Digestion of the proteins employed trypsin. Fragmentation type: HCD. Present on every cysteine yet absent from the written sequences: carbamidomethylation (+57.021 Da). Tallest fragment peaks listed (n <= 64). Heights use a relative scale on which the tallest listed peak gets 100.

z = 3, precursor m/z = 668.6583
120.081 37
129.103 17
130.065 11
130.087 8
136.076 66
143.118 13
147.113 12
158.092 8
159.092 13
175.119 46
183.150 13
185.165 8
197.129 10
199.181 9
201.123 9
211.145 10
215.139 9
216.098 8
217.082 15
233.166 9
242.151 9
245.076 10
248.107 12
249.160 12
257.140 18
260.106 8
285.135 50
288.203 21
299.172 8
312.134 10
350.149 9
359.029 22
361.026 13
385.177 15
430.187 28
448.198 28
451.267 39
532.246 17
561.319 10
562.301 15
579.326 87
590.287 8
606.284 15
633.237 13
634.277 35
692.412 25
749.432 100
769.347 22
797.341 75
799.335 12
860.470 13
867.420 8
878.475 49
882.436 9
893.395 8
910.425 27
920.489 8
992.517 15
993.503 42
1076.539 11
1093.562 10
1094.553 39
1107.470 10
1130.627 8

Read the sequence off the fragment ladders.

In neutral form, the 3+ precursor at m/z 668.6583 has a mass of 2002.953 Da.

y series, reading in from the C-terminus, initial value water plus a proton (19.018):
y1 175.119: +156.101 = R
y2 288.203: +113.084 = L/I
y3 451.267: +163.064 = Y
y4 579.326: +128.059 = Q
y5 692.412: +113.086 = L/I
y6 749.432: +57.020 = G
y7 878.475: +129.043 = E
y8 993.503: +115.028 = a gap consistent with D
y9 1094.553: +101.050 = T
From the last y ion to the whole peptide (MH+): 909.41 = residues not identified by this step

For the b series, read from the N-terminus and start from a proton (1.007):
b2 285.135: +284.128 = maybe F + H; order not shown
b3 448.198: +163.063 = Y
b4 634.277: +186.079 = W
b5 797.341: +163.064 = Y
b6 910.425: +113.084 = L/I

What the steps support is <284.128>YWYLT<115.028>EGLQYLR; they leave the rest open. Leu and Ile weigh the same, so both are written L.

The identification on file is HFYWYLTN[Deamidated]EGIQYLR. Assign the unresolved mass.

284.128 = HF (calculated 284.127)
115.028 = N[Deamidated] (calculated 115.027)
The peptide's calculated mass is 2002.958 Da.

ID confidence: 0.99
Fragment matches: 120.08 = Imm-F, 136.08 = Imm-Y, 158.09 = y1-NH3, 159.09 = Imm-W, 175.12 = y1, 197.13 = internal LT-H2O, 215.14 = internal LT, 217.08 = internal TN[Deamidated], 242.15 = internal IQ, 245.08 = internal N[Deamidated]E, 257.14 = a2, 285.14 = b2, 288.20 = y2, 299.17 = internal GIQ, 350.15 = internal YW, 430.19 = b3-H2O, 448.20 = b3, 451.27 = y3, 561.32 = y4-H2O, 562.30 = y4-NH3, 579.33 = y4, 606.28 = a4, 634.28 = b4, 692.41 = y5, 749.43 = y6, 769.35 = a5, 797.34 = b5, 860.47 = y7-H2O, 878.48 = y7, 882.44 = a6, 910.43 = b6, 993.50 = y8, 1076.54 = y9-H2O, 1094.55 = y9